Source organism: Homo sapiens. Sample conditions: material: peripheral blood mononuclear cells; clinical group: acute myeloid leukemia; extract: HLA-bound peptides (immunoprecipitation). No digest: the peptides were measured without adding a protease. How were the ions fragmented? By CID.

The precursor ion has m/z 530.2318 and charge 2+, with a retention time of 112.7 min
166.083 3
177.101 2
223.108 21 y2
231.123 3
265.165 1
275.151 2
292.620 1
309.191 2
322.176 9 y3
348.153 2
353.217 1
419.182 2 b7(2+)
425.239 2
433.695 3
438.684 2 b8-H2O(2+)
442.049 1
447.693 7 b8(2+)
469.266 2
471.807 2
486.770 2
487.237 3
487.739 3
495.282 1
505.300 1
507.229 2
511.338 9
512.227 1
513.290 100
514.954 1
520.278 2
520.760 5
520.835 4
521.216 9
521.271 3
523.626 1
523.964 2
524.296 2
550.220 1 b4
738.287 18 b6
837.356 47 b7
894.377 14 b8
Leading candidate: DRYDGMVGF
Assignment confidence: almost certain
Next best: -
Calculated mass: 1058.4491 Da
Bonds covered: 4 of 8
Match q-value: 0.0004
Neutral mass: 1058.449 Da
Order taken from the database: D1-D4, G5-M6